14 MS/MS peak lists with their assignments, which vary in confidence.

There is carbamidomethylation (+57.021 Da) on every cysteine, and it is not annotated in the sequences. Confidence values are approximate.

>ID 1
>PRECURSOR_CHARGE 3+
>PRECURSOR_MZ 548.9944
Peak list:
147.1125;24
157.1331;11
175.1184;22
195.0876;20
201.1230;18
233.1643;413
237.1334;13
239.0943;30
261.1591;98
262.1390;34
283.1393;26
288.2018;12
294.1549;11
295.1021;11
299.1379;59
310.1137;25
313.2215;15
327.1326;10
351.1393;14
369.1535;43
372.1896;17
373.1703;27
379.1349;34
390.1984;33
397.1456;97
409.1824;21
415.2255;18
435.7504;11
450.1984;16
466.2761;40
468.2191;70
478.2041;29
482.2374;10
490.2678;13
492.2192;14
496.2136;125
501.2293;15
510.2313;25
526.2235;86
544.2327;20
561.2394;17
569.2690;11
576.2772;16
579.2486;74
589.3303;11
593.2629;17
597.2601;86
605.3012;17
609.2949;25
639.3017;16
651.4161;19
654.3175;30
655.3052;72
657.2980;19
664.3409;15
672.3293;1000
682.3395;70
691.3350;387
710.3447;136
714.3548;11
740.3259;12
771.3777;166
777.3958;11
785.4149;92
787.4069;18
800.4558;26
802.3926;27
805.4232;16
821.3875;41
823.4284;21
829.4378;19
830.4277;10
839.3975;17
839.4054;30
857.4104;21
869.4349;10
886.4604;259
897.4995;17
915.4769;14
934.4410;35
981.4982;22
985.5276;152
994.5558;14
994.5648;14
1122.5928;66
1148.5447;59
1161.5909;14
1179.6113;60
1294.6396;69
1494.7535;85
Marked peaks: none made
Best candidate: not identified

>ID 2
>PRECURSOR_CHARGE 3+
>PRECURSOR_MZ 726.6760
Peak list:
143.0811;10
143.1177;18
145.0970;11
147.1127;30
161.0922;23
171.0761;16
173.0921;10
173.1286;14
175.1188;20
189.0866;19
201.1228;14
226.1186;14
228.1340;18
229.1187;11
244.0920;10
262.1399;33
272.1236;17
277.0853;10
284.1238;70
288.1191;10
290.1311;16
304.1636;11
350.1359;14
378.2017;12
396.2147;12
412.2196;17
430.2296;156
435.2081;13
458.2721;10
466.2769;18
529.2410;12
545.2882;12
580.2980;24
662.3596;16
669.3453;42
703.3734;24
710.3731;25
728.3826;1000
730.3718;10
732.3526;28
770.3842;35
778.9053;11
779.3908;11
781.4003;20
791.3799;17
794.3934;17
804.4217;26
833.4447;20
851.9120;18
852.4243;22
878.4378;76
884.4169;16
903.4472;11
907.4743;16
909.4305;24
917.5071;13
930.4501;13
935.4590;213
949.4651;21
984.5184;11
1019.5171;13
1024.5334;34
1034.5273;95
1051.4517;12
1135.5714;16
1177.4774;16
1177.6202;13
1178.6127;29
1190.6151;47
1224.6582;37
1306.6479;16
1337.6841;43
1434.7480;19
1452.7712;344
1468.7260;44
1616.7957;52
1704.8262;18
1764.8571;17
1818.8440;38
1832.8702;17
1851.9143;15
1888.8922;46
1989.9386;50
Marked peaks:
175.1188,y1 +R
466.2769,y3 +KY
878.4378,y7
935.4590,y8 +G
1034.5273,y9 +V
1190.6151,y10 +K(+27.99)
1337.6841,y11 +F
669.3453,y11 2+
1468.7260,y12 +M
770.3842,y13 2+ +A
851.9120,y14 2+ +Y
909.4305,y15 2+ +D
1888.8922,y16 +A
1989.9386,y17 +T
189.0866,b2 +TS
290.1311,b3 +T
171.0761,b2-H2O
272.1236,b3-H2O
161.0922,a2
262.1399,a3
284.1238,int GPE
288.1191,int TAD
350.1359,int ADY
435.2081,int MFK(+27.99)
Best candidate: TSTADYAMFK(+27.99)VGPEADKYR
Posterior probability: 0.90
Alternatives: none

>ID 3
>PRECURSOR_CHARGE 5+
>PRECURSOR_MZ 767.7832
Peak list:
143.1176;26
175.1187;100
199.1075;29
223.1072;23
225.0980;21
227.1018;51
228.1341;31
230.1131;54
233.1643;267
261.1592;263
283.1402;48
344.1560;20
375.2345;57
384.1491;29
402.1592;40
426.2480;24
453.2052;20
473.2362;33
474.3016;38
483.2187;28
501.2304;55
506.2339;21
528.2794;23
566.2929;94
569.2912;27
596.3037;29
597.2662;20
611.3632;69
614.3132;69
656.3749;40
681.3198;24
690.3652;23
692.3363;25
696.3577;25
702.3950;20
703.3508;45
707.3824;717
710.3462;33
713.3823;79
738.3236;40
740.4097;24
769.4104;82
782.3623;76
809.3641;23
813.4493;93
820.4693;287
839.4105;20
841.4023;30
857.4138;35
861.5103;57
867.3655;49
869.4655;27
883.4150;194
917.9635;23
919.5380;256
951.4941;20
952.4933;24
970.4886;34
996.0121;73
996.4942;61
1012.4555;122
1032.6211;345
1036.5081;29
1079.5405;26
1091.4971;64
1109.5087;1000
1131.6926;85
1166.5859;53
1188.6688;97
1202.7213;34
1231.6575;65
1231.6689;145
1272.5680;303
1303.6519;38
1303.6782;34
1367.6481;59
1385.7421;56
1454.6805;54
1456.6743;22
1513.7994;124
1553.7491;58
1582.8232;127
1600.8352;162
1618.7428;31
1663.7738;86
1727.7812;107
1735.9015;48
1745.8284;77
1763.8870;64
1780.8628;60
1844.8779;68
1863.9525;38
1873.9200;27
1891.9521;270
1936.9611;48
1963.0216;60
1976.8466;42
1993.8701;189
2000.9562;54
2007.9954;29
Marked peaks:
175.1187,y1 +R
375.2345,y3 +SL
474.3016,y4 +V
611.3632,y5 +H
740.4097,y6 +E
1367.6481,y11
1454.6805,y12 +S
1844.8779,y15 +VQY
2000.9562,y17 +GV
1036.5081,y18 2+ +A
813.4493,b7
1231.6689,b10 +K(+14.02)FE
1385.7421,b12 +PG
1513.7994,b13 +Q
1600.8352,b14 +S
1763.8870,b15 +Y
917.9635,b16 2+ +A
1891.9521,b17 +G
996.0121,b18 2+ +V
951.4941,y8-CH4SO
1166.5859,y10-CH4SO
1303.6519,y11-CH4SO
1553.7491,y13-CH4SO
1727.7812,y14-H2O
1780.8628,y15-CH4SO
1936.9611,y17-CH4SO
2007.9954,y18-CH4SO
1109.5087,y19-NH3 2+
696.3577,b6-H2O
1582.8232,b14-H2O
1735.9015,a15
1863.9525,a17
228.1341,int AGV
283.1402,int PGQ
Best candidate: LSRDELVK(+14.02)FEPGQSYAGVVQYSHSQM(+15.99)QEHVSLR
Posterior probability: 0.70
Alternatives: LSRDELVKFE(+14.02)PGQSYAGVVQYSHSQM(+15.99)QEHVSLR (prob. 0.15)

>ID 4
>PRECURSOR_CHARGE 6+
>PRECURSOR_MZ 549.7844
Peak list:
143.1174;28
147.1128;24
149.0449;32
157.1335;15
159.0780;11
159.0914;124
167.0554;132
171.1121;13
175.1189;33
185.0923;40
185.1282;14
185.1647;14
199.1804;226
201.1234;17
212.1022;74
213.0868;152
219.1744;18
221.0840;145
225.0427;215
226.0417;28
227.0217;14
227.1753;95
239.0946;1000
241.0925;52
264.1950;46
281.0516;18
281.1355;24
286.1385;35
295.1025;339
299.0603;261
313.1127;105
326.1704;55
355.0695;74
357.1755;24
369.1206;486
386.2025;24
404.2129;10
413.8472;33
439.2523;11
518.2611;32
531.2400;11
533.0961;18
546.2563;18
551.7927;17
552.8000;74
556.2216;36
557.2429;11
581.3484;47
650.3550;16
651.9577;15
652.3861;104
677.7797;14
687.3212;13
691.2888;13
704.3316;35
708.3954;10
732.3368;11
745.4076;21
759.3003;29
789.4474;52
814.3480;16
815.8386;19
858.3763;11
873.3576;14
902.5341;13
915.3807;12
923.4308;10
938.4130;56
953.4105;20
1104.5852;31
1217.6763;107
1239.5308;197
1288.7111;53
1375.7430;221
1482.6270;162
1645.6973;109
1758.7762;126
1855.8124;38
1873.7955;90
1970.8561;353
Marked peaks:
175.1189,y1 +R
581.3484,y4 +HK(+27.99)L
652.3861,y5 +A
789.4474,y6 +H
902.5341,y7 +L
1104.5852,y9 +SD
552.8000,y9 2+
1217.6763,y10 +L
1288.7111,y11 +A
1375.7430,y12 +S
171.1121,b2 +VA
286.1385,b3 +D
357.1755,b4 +A
143.1174,a2
Best candidate: VADALTNAVAHVDDMPNALSALSDLHAHK(+27.99)LR
Posterior probability: 0.40
Alternatives: none

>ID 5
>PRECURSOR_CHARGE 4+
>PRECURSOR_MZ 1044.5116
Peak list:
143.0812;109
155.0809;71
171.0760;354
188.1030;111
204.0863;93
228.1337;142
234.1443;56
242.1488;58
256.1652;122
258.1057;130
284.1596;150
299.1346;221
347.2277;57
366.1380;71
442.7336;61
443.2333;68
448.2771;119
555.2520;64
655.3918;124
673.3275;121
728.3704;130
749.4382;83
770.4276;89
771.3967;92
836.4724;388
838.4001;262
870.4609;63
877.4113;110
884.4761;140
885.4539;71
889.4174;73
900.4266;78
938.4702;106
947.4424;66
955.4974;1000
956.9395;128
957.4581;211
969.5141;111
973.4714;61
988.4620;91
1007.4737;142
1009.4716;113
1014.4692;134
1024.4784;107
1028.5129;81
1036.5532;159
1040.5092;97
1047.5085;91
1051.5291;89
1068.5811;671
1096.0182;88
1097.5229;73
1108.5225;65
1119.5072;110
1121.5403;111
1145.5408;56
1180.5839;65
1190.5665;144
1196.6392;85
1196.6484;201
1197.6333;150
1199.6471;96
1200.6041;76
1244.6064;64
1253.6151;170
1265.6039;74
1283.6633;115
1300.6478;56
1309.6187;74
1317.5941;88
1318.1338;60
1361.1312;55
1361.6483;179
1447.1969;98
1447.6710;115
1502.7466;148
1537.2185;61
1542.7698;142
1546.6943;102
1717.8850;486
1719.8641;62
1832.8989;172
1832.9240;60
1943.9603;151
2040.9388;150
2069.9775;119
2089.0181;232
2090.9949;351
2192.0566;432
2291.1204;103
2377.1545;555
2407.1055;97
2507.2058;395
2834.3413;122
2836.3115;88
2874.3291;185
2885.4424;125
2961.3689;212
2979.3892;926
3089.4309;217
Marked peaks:
234.1443,y2 +SK
347.2277,y3 +L
448.2771,y4 +T
749.4382,y7 +STL
836.4724,y8 +S
1199.6471,y11 +YSL
1502.7466,y14 +DST
1717.8850,y16 +SK
1832.9240,y17 +D
1096.0182,y20 2+ +TEQ
2377.1545,y22 +SV
1253.6151,y23 2+ +E
1361.1312,y25 2+ +SQ
2979.3892,y28 +SGN
228.1337,b2 +VQ
655.3918,b5 +WK(+14.02)V
770.4276,b6 +D
442.7336,b7 2+ +N
955.4974,b8 +A
1068.5811,b9 +L
1196.6392,b10 +Q
1283.6633,b11 +S
771.3967,b14 2+ +GNS
1943.9603,y18-NH3
1244.6064,y23-H2O 2+
2874.3291,y27-H2O
2961.3689,y28-H2O
3089.4309,y29-H2O
938.4702,b8-NH3
242.1488,int LQ
258.1057,int QE
443.2333,b7 2+ isotope
Best candidate: VQWK(+14.02)VDNALQSGNSQESVTEQDSKDSTYSLSSTLTLSK
Posterior probability: 0.85
Alternatives: none

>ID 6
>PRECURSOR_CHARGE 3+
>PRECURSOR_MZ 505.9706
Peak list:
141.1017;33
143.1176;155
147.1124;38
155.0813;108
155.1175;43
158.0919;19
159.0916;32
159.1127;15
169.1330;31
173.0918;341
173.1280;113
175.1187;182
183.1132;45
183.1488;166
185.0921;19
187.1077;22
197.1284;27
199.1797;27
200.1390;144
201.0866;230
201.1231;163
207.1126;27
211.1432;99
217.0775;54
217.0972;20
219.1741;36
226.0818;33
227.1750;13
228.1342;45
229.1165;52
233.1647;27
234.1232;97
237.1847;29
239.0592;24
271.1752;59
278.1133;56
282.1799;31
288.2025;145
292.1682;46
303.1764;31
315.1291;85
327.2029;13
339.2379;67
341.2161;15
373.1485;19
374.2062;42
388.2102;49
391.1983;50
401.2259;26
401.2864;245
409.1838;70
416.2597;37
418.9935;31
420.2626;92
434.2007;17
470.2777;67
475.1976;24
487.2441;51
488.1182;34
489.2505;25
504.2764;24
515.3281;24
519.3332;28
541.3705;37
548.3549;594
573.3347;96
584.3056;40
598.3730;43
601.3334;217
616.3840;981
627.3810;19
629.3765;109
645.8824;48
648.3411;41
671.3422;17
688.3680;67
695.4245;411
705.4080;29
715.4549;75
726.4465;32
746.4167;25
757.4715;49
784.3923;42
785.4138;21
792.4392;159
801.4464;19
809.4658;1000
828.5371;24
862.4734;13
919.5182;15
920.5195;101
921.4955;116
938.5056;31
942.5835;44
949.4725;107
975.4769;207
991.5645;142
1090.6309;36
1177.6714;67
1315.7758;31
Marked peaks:
292.1682,y2 +MK(+14.02)
420.2626,y3 +K
519.3332,y4 +V
616.3840,y5 +P
715.4549,y6 +V
828.5371,y7 +L
942.5835,y8 +N
1315.7758,y11 +PIY
201.1231,b2 +LS
688.3680,b6
801.4464,b7 +L
143.1176,y1-H2O
183.1132,b2-H2O
671.3422,b6-NH3
173.1280,a2
Best candidate: LSPIYNLVPVKMK(+14.02)
Posterior probability: 0.60
Alternatives: LSPIYNLVPVK(+14.02)MK (prob. 0.15)

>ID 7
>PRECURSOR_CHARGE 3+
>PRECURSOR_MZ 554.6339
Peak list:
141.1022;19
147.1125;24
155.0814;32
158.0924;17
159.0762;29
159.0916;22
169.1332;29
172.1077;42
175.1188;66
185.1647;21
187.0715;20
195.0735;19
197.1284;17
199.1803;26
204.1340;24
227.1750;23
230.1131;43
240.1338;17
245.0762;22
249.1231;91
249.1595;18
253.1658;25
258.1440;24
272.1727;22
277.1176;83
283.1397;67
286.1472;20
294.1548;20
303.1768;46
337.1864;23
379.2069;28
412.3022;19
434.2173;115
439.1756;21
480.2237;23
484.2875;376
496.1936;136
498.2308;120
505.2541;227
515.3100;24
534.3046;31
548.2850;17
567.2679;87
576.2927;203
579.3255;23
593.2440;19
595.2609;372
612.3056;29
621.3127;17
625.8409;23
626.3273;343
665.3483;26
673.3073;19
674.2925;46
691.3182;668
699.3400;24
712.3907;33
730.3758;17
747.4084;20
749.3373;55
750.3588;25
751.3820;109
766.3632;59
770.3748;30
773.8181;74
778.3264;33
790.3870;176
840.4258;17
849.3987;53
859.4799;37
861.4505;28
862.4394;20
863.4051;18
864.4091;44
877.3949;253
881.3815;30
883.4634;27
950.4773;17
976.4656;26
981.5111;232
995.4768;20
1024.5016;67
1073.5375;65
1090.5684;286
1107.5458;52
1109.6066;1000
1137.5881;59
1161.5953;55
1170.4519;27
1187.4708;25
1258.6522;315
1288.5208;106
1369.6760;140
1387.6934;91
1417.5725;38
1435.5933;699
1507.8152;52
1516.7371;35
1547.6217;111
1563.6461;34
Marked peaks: none made
Best candidate: no confident match

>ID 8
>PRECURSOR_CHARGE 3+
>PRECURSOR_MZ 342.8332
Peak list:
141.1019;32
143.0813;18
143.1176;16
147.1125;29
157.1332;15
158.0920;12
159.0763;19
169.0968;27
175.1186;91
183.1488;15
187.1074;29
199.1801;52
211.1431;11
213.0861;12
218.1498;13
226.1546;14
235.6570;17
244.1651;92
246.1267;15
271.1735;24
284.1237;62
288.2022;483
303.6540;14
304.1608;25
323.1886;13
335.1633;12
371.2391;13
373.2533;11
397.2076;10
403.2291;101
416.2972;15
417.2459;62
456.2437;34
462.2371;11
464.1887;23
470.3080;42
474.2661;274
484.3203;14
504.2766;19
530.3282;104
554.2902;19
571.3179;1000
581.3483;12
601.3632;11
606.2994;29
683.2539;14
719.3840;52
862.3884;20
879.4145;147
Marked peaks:
175.1186,y1 +R
304.1608,y2 +E
464.1887,y3 +C
606.2994,y4 +K(+14.02)
303.6540,y4 2+
719.3840,y5 +L
879.4145,y6 +C
158.0920,y1-NH3
862.3884,y6-NH3
Best candidate: FCLK(+14.02)CER
Posterior probability: 0.40
Alternatives: none

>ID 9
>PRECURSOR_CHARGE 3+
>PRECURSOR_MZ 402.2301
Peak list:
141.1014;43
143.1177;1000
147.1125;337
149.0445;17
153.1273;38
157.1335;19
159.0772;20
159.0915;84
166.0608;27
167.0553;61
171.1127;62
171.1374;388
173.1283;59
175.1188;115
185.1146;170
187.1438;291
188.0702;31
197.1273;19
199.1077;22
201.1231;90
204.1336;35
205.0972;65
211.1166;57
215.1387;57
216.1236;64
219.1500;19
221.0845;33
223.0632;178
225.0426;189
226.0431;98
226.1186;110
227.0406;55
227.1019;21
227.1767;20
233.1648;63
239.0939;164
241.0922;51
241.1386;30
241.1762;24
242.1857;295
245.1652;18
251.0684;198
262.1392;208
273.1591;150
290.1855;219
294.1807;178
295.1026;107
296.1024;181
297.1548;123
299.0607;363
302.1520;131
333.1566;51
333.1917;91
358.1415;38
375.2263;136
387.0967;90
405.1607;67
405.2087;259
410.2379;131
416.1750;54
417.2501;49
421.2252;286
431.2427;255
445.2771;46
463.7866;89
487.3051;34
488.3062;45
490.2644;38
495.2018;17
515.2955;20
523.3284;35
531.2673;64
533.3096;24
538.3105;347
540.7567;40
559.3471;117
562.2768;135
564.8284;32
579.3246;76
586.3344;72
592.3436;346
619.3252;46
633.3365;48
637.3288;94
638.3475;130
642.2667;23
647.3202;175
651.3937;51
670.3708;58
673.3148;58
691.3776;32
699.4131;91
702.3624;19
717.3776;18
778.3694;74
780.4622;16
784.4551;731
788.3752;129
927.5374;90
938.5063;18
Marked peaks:
147.1125,y1 +K
262.1392,y2 +D
375.2263,y3 +L
488.3062,y4 +L
559.3471,y5 +A
784.4551,y7 +PQ
463.7866,y8 2+ +K(+14.02)
421.2252,b3 +MFK(+14.02)
211.1166,b3 2+
717.3776,b6 +PQA
670.3708,y6-NH3
Best candidate: MFK(+14.02)PQALLDK
Posterior probability: 0.90
Alternatives: none

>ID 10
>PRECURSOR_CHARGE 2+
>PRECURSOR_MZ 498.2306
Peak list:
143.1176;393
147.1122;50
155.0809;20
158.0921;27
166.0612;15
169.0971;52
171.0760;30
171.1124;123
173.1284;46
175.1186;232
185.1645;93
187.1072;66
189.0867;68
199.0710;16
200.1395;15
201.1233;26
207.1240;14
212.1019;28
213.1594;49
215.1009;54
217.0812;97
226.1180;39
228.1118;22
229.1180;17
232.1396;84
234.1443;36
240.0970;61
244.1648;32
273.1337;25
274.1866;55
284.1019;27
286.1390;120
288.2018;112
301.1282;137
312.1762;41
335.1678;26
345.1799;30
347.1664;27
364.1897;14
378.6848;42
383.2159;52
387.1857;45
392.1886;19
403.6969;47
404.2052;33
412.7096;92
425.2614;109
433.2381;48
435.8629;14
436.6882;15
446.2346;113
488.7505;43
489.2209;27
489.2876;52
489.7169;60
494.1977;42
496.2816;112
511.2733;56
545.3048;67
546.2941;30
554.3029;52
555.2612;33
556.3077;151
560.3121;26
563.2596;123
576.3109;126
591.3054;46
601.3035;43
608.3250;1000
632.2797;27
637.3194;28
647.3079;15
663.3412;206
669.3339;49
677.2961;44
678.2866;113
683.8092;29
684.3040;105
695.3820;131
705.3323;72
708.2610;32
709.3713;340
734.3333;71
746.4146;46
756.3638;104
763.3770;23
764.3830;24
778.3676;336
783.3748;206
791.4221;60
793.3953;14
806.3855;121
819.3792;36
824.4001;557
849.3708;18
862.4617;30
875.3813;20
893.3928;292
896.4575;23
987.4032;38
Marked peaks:
175.1186,y1 +R
232.1396,y2 +G
347.1664,y3 +D
446.2346,y4 +V
545.3048,y5 +V
705.3323,y6 +C
819.3792,y7 +N
158.0921,y1-NH3
Best candidate: SSNCVVDGR with an M+2 precursor
Posterior probability: 0.85
Alternatives: none

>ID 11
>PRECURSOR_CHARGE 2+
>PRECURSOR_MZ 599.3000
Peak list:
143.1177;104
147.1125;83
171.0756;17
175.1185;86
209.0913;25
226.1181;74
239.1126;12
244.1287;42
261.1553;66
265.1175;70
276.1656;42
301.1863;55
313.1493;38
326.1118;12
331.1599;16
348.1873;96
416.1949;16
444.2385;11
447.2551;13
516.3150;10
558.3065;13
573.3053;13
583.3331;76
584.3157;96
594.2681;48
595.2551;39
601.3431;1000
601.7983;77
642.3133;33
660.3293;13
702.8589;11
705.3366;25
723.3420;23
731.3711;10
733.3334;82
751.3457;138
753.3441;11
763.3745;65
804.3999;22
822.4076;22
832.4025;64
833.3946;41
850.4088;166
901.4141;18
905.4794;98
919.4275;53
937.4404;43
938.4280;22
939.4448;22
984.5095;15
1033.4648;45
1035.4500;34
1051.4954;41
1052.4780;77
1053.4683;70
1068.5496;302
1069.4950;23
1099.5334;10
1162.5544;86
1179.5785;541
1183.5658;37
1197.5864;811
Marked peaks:
147.1125,y1 +K
261.1553,y2 +N
348.1873,y3 +S
447.2551,y4 +V
905.4794,y7 +KCK(+42.01)
1068.5496,y8 +Y
751.3457,b5
850.4088,b6 +V
937.4404,b7 +S
1051.4954,b8 +N
244.1287,y2-NH3
331.1599,y3-NH3
444.2385,y7-H2O 2+
733.3334,b5-H2O
832.4025,b6-H2O
833.3946,b6-NH3
919.4275,b7-H2O
1033.4648,b8-H2O
265.1175,a2
1197.5864,parent
558.3065,int KCK(+42.01)V
143.1177,immonium K(ac)
Best candidate: EYKCK(+42.01)VSNK
Posterior probability: 0.90
Alternatives: none

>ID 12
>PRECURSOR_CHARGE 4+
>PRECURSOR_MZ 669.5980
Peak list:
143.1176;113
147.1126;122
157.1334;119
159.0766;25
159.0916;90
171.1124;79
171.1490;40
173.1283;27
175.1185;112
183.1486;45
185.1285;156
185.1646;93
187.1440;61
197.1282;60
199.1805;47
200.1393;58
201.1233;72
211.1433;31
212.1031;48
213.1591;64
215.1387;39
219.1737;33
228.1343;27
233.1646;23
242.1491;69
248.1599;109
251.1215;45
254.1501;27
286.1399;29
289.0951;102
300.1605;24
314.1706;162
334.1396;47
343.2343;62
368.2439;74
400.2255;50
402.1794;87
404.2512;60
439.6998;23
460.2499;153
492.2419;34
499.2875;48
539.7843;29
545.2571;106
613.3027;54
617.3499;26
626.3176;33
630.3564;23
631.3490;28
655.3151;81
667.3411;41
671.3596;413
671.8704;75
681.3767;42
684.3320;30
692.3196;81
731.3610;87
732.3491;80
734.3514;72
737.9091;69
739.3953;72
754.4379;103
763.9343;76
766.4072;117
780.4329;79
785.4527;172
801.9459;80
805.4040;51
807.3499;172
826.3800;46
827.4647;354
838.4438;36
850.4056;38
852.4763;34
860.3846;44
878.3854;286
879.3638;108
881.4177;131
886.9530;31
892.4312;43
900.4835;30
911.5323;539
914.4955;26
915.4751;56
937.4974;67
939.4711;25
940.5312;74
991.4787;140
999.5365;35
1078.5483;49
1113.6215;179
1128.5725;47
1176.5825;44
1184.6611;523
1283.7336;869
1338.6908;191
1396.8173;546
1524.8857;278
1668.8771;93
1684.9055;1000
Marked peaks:
147.1126,y1 +K
248.1599,y2 +T
404.2512,y4 +GV
785.4527,y8
914.4955,y9 +E
1113.6215,y11 +GK(+14.02)
1184.6611,y12 +A
1283.7336,y13 +V
1396.8173,y14 +L
1524.8857,y15 +Q
1684.9055,y16 +C
545.2571,b5
692.3196,b6 +F
807.3499,b7 +D
878.3854,b8 +A
439.6998,b8 2+
991.4787,b9 +I
754.4379,y15-NH3 2+
860.3846,b8-H2O
143.1176,int VA-CO
157.1334,int AI-CO
171.1124,int VA
173.1283,int VT-CO
185.1285,int AI
185.1646,int LV-CO
200.1393,int GK(+14.02)
201.1233,int VT
213.1591,int LV
228.1343,int VAG
242.1491,int QL
289.0951,int CQ
334.1396,int AFD
402.1794,int ICQ
Best candidate: SKEEAFDAICQLVAGK(+14.02)EPANVGVTK
Posterior probability: 0.85
Alternatives: none

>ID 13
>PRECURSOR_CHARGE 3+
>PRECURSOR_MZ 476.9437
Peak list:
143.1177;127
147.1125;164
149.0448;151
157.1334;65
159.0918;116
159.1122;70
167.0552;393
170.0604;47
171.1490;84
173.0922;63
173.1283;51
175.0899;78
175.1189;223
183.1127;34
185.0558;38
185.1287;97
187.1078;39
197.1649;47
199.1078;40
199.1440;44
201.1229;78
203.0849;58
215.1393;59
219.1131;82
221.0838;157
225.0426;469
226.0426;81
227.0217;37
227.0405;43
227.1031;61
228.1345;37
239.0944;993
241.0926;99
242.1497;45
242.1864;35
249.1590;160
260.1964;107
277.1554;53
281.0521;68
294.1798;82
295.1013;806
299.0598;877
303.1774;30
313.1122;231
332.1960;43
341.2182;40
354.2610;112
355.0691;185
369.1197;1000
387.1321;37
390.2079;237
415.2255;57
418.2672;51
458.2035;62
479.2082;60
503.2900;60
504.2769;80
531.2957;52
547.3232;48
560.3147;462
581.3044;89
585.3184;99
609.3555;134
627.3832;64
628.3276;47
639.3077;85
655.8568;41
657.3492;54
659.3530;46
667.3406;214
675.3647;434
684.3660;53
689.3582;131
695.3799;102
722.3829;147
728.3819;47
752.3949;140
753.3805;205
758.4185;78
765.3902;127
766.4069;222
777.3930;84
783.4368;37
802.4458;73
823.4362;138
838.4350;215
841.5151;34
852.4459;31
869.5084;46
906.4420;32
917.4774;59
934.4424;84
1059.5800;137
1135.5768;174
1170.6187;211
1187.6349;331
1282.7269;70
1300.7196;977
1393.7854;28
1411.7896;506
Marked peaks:
175.1189,y1 +R
303.1774,y2 +Q
390.2079,y3 +S
503.2900,y4 +L
560.3147,y5 +G
689.3582,y6 +E
802.4458,y7 +L
1059.5800,y9 +K(+14.02)D
1187.6349,y10 +Q
1300.7196,y11 +L
242.1864,b2 +KL
627.3832,b5 +QK(+14.02)D
869.5084,b7 +LE
1170.6187,y10-NH3
585.3184,y10-H2O 2+
841.5151,a7
Best candidate: KLQK(+14.02)DLEGLSQR
Posterior probability: 0.85
Alternatives: none

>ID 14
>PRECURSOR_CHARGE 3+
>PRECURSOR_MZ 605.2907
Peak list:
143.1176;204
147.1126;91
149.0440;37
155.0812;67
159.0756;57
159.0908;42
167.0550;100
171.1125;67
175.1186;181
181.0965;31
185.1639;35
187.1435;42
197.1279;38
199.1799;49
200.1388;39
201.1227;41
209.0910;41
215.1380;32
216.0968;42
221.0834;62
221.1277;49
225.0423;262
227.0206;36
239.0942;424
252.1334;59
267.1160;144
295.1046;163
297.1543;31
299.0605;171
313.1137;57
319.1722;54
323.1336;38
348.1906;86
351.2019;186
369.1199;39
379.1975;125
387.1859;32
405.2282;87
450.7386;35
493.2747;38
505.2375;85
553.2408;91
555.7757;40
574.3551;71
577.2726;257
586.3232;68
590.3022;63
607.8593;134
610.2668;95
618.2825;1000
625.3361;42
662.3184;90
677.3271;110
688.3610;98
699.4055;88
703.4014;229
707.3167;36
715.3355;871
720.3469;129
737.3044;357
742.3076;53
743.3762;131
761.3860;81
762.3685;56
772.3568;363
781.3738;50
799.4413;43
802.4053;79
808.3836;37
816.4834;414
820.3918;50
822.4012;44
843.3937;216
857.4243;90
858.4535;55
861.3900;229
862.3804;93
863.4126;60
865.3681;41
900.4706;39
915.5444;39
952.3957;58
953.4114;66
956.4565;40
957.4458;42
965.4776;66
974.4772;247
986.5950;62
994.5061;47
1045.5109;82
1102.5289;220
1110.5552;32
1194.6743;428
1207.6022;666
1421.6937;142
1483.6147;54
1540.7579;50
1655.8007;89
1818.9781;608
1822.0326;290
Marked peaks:
175.1186,y1 +R
405.2282,y3 +VM
577.2726,y5 +GD
737.3044,y6 +C
865.3681,y7 +Q
952.3957,y8 +S
1540.7579,y13
1655.8007,y14 +D
159.0756,b2 +TG
586.3232,b6
699.4055,b7 +L
820.3918,b15 2+
662.3184,y11-H2O 2+
762.3685,y13-NH3 2+
313.1137,b4-H2O
Best candidate: TGDGK(+14.02)ILYSQCGDVMR
Posterior probability: 0.35
Alternatives: none

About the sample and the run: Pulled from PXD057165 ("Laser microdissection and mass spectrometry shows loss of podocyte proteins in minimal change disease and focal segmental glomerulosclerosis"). The material is from Homo sapiens. Conditions of this sample: material: kidney glomeruli (laser-microdissected, FFPE biopsy); clinical group: membranous nephropathy. Peptides were generated by digestion with trypsin. The mass spectrometer used for acquisition was Q Exactive.